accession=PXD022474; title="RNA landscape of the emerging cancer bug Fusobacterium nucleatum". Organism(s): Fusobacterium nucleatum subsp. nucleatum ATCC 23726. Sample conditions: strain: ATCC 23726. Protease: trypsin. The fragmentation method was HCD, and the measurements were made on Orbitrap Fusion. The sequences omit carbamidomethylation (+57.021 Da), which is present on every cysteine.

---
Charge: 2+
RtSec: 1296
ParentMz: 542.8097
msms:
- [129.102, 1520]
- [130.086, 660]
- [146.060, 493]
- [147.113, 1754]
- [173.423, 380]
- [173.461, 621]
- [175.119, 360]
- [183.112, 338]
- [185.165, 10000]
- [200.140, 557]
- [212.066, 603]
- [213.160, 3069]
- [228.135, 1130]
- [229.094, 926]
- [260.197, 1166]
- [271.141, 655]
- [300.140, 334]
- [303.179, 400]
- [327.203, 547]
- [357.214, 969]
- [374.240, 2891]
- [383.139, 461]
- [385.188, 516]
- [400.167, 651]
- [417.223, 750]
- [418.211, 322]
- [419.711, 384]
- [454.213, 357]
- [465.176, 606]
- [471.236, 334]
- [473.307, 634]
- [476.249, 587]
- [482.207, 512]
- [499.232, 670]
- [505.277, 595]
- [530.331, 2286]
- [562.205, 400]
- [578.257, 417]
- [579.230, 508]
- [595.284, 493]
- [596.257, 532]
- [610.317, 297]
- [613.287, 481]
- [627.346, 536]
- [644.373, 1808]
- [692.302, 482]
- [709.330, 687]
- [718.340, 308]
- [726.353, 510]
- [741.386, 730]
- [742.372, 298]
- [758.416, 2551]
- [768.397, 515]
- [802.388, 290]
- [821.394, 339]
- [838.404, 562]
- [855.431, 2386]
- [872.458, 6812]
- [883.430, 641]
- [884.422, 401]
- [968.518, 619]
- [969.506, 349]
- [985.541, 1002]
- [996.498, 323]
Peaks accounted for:
185.165 → a2
872.458 → y8
213.160 → b2
374.240 → y3
758.416 → y7
855.431 → y8-NH3
530.331 → y5
644.373 → y6
147.113 → y1
129.102 → y1-H2O
260.197 → y2
228.135 → LN internal
985.541 → y9
357.214 → y3-NH3
229.094 → NN internal
741.386 → y7-NH3
130.086 → y1-NH3
271.141 → NGV internal
473.307 → y4
968.518 → y9-NH3
200.140 → LN-CO internal
327.203 → b3
627.346 → y6-NH3
595.284 → b6-NH3
Likeliest peptide: VLNNNGVNIK (high, 99%)
Modified residues: none; Calculated monoisotopic mass: 1083.6037 Da; Precursor error: +1.1 ppm; Explained intensity: 71%; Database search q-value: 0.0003; Protein match: Galactokinase (galK, D5RCY3); Protein positions: 237-246; Order not fixed by the main ion series: none